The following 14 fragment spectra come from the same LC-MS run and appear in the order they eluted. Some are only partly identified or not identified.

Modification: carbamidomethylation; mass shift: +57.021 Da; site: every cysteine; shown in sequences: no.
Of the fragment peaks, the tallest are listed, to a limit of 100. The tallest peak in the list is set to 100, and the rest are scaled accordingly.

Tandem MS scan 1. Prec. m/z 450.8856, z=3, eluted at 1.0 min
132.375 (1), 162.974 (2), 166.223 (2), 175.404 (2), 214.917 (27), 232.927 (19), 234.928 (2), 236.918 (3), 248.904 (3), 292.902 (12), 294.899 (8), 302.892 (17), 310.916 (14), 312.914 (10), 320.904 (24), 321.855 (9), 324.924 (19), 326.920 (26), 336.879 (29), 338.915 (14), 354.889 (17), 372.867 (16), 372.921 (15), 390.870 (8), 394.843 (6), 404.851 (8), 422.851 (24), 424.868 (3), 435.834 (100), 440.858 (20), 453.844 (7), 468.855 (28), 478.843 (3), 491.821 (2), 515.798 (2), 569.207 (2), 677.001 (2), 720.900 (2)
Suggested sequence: unassigned

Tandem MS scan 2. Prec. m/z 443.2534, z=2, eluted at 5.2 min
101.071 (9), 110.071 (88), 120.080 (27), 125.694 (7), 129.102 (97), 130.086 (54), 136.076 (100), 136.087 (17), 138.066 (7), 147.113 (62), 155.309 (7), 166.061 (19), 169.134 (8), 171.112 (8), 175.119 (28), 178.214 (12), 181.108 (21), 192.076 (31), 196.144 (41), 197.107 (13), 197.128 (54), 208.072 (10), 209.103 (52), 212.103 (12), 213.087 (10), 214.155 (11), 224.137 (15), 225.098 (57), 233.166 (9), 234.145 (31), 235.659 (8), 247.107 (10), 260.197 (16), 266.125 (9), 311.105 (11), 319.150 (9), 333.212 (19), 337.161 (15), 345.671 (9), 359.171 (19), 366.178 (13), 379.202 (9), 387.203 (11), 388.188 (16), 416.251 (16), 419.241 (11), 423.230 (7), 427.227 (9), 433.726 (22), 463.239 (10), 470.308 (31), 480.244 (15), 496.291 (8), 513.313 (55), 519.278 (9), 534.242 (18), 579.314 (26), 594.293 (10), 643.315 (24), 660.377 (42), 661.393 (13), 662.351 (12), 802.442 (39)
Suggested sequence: unassigned

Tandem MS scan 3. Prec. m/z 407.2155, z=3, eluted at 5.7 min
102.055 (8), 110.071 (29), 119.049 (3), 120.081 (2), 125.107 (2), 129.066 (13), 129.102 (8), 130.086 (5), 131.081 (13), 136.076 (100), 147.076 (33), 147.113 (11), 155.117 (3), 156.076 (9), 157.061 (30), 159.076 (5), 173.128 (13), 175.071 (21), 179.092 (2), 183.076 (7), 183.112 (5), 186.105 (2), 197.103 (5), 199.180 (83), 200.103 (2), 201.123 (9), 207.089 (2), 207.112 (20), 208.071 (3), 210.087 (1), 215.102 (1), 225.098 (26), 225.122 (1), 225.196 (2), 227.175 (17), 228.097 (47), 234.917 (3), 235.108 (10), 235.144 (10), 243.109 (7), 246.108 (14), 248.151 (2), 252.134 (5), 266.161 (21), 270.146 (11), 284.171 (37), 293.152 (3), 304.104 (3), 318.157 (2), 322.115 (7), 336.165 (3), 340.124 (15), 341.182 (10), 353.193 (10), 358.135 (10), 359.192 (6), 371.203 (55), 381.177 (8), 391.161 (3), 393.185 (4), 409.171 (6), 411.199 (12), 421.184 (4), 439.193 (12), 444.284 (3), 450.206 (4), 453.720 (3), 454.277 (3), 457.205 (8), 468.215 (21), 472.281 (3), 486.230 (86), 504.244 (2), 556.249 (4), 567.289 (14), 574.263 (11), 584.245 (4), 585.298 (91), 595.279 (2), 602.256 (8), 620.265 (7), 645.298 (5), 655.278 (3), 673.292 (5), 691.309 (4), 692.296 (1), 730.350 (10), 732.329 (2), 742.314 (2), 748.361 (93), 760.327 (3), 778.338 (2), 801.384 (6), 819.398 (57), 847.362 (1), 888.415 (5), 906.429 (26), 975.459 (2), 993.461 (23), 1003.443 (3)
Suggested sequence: unidentified

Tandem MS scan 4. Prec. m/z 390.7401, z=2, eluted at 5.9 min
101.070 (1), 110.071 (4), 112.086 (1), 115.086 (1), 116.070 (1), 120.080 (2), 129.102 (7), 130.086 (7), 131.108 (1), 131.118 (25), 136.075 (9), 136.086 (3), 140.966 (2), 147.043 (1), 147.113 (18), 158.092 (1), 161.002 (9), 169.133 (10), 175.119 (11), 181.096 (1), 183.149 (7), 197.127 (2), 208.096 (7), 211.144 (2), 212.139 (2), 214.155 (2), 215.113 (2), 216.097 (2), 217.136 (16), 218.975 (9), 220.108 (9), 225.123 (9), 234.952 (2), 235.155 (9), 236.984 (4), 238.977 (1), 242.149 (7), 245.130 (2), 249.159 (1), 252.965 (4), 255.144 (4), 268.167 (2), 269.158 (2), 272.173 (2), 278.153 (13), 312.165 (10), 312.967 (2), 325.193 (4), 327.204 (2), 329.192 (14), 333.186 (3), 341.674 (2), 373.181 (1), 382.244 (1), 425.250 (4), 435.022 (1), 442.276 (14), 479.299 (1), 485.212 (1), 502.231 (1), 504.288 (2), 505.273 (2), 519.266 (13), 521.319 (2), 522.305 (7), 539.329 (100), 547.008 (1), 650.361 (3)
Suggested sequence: LQPLGPR
ID confidence: 90%
Matched intensity: 47%; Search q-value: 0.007; Order not shown by the fragments: L1-Q2
Assigned peaks: 175.119 -> y1, 272.173 -> y2, 329.192 -> y3, 442.276 -> y4, 539.329 -> y5, 242.149 -> b2, 158.092 -> y1-NH3, 255.144 -> y2-NH3, 312.165 -> y3-NH3, 425.250 -> y4-NH3, 522.305 -> y5-NH3, 650.361 -> y6-NH3, 225.123 -> b2-NH3, 214.155 -> a2, 183.149 -> PL-CO internal, 211.144 -> PL internal, 268.167 -> PLG internal, 101.070 -> imm Q, 112.086 -> imm R-NH3

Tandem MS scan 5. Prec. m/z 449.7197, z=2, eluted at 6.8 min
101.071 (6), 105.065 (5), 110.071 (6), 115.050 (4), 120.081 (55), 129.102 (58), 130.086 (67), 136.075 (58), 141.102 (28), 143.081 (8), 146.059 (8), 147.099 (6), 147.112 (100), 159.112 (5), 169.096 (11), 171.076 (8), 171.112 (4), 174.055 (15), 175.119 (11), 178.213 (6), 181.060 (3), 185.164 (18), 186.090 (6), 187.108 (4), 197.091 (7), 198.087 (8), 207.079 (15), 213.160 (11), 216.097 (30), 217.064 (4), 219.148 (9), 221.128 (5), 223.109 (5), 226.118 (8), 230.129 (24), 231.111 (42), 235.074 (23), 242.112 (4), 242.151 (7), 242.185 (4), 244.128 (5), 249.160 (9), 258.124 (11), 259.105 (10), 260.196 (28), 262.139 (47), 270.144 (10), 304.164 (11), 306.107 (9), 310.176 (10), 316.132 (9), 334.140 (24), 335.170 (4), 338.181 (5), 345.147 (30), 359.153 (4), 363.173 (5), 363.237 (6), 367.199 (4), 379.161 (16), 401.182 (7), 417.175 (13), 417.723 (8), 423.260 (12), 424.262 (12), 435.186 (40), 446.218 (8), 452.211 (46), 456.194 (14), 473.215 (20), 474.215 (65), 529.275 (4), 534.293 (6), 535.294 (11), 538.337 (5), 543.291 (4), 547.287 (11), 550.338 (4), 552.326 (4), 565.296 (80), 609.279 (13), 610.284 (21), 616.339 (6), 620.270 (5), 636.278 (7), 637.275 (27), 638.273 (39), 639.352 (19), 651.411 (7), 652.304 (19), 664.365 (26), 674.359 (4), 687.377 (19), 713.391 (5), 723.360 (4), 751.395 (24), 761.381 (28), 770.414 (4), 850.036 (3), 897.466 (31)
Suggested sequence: not identified

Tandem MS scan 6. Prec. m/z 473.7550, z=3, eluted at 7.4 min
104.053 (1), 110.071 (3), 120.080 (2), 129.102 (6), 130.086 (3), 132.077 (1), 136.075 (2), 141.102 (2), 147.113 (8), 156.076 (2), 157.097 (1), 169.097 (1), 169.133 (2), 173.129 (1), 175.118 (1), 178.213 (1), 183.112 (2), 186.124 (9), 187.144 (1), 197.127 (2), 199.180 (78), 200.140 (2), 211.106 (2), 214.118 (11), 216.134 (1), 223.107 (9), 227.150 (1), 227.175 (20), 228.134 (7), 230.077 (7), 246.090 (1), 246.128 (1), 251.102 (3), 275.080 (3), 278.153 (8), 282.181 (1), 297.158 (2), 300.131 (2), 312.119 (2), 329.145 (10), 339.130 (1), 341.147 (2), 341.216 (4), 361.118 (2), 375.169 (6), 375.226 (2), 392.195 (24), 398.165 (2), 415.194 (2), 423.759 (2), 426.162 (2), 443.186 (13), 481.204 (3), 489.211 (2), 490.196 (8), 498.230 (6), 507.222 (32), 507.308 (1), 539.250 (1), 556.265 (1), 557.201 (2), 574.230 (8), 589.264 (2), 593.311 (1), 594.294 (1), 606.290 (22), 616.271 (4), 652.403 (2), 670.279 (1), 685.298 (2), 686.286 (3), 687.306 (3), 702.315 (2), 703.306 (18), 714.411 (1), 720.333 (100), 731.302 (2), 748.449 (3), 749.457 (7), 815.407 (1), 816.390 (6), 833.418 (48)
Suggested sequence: none found

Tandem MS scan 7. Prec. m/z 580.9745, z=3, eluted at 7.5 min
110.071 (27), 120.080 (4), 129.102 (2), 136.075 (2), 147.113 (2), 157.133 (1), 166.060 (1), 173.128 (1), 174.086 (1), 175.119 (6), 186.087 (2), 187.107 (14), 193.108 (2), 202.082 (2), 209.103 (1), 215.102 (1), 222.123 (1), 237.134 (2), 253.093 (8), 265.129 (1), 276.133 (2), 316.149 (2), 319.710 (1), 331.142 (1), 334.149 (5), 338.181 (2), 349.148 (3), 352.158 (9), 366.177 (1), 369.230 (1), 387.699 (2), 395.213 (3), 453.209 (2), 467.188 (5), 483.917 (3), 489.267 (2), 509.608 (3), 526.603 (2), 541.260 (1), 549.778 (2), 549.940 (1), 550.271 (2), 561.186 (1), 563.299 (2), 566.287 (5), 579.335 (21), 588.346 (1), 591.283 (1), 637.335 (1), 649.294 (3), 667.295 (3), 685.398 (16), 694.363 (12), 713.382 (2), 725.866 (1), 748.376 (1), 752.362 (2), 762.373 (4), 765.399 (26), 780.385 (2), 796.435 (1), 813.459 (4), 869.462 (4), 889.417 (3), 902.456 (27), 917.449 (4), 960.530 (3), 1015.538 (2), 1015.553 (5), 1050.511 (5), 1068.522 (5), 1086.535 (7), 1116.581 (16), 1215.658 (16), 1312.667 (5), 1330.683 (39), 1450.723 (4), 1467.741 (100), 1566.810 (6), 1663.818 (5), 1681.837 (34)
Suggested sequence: not identified

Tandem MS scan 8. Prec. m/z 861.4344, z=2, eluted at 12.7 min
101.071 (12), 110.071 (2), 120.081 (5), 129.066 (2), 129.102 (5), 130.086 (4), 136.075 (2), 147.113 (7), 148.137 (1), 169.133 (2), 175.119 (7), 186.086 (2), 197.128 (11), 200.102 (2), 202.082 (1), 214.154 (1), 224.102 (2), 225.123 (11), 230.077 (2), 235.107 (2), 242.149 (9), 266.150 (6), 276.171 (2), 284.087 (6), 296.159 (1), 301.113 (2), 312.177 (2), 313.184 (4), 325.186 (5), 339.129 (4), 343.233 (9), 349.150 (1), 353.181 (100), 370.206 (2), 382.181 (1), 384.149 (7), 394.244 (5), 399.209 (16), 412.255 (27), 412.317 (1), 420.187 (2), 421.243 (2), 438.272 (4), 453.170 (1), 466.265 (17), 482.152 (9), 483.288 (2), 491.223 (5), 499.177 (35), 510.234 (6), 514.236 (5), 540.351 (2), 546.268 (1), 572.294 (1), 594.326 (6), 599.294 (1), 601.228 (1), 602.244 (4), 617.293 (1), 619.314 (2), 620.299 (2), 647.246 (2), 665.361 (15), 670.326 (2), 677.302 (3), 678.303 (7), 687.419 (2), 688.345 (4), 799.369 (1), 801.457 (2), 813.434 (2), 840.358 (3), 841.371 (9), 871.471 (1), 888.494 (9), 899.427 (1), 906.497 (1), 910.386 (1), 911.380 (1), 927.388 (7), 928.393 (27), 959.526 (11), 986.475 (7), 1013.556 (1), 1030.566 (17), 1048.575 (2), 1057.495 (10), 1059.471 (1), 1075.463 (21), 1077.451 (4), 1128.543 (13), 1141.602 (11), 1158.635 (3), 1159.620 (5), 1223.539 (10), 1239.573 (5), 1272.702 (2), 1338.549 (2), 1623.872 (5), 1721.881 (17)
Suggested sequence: none found

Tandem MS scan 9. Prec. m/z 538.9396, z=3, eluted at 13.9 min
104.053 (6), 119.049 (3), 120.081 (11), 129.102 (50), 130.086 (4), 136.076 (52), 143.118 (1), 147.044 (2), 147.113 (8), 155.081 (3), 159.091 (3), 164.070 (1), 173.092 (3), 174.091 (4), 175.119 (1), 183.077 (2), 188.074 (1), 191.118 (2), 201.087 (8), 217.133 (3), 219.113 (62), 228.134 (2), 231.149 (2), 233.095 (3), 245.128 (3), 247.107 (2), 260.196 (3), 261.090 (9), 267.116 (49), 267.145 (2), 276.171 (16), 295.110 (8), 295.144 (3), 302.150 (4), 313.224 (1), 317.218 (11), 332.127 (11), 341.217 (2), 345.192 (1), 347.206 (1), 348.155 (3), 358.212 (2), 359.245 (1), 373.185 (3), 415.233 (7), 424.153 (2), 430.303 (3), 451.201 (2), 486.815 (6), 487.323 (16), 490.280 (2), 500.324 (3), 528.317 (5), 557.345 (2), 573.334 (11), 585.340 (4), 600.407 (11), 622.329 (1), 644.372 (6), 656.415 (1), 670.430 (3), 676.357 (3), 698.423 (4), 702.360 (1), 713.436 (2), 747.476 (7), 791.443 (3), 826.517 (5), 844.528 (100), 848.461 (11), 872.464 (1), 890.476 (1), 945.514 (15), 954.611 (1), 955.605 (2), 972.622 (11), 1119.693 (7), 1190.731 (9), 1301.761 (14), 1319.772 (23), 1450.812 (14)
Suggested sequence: unidentified

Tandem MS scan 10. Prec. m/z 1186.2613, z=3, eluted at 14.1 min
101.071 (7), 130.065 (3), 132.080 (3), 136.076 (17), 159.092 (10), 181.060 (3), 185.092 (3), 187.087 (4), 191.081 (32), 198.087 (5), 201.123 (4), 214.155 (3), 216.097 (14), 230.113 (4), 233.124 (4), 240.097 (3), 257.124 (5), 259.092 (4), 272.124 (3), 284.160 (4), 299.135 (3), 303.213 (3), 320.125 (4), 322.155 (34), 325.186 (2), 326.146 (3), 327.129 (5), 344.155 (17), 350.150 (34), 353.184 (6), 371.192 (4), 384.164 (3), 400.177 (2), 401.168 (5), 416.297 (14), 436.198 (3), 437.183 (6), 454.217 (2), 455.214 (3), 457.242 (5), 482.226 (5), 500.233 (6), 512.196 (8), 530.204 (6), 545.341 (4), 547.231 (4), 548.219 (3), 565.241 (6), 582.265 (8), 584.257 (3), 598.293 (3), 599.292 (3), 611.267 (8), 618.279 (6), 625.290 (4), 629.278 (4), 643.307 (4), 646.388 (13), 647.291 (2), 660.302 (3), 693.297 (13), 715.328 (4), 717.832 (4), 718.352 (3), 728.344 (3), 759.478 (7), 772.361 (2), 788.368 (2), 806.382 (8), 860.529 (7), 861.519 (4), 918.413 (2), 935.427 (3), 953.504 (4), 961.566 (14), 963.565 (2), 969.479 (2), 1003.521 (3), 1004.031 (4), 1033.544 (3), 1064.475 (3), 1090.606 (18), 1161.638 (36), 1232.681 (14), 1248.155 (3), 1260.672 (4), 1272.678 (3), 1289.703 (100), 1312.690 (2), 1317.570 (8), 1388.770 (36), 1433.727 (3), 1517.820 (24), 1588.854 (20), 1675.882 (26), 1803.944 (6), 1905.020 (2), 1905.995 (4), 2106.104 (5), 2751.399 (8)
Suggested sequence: no peptide assigned

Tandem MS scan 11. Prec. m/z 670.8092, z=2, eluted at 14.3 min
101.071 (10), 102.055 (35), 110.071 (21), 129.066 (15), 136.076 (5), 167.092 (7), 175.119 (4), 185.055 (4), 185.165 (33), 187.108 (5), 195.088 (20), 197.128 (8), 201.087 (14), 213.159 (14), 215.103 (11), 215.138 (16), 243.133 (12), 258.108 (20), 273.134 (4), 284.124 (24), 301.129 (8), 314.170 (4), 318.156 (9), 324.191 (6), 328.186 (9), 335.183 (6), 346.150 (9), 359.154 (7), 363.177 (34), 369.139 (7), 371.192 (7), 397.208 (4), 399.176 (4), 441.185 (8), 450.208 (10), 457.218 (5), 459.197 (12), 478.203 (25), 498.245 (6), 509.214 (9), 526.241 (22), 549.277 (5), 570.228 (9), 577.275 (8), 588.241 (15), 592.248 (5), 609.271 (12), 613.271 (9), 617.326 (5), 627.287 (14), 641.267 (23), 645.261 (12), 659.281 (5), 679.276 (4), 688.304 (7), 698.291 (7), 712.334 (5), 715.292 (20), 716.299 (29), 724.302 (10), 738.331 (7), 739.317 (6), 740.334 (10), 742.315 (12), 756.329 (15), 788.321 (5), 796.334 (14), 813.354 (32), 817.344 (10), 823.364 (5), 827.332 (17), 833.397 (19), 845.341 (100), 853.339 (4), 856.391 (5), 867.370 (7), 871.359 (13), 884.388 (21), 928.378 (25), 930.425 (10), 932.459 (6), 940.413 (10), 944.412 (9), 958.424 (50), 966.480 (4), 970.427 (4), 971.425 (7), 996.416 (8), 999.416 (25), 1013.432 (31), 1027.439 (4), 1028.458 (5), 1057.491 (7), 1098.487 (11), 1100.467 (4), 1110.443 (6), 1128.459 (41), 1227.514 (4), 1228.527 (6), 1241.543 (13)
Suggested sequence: ELASLDENFM[Oxidation]R
ID confidence: 40%
Could also be: something else (confidence 60%)
Assigned peaks: 175.119 -> y1, 827.332 -> y6, 940.413 -> y7, 1027.439 -> y8, 1098.487 -> y9, 243.133 -> b2, 314.170 -> b3, 102.055 -> a1, 215.138 -> a2

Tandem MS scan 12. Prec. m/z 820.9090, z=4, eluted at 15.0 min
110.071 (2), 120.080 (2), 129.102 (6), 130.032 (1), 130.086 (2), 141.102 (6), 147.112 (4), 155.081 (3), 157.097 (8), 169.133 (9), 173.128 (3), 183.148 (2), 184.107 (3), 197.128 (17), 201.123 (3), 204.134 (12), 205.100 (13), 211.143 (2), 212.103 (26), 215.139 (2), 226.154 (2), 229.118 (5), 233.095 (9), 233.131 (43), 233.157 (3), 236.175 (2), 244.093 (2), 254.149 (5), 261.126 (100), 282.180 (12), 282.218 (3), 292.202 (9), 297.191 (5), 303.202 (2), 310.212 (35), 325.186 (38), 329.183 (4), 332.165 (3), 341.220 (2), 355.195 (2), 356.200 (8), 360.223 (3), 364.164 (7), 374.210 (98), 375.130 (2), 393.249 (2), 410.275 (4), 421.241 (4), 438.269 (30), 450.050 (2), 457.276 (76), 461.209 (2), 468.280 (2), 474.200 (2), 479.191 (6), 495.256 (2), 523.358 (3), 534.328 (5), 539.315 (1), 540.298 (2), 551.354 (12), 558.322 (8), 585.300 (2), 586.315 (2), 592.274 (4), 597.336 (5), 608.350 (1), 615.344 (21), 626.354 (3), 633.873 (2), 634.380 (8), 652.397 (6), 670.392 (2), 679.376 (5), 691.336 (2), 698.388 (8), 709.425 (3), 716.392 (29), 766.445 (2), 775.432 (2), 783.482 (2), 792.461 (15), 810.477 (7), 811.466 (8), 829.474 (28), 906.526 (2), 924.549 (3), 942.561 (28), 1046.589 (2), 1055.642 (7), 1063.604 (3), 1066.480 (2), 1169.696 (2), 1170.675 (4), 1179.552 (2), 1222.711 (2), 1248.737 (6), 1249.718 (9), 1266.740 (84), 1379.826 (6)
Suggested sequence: unidentified

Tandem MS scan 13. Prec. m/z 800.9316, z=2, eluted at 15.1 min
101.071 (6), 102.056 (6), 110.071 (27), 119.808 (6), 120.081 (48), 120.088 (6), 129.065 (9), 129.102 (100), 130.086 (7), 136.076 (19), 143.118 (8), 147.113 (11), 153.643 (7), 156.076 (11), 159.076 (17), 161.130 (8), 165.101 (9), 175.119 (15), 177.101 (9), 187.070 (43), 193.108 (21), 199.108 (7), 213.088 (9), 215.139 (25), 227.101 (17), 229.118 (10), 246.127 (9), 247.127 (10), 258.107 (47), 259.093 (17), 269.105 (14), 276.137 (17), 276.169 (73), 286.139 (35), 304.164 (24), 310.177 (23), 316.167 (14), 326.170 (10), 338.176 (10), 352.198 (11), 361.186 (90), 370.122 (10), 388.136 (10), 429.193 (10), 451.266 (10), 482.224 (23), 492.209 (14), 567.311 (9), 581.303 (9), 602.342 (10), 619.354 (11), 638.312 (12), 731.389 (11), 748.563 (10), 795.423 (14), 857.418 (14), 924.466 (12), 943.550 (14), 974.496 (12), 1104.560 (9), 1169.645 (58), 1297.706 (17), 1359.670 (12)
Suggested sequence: no peptide assigned

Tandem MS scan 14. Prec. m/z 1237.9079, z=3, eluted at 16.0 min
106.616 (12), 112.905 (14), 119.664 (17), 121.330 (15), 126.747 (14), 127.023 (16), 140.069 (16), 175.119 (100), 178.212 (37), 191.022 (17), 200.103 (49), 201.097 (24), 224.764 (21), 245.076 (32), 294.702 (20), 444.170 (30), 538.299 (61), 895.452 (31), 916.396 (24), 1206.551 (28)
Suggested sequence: unknown

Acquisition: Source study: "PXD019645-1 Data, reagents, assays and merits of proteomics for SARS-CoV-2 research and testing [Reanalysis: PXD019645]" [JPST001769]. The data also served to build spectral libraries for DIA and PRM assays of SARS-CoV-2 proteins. Digestion of the proteins employed trypsin. Measurements were performed with Orbitrap Fusion Lumos as the instrument.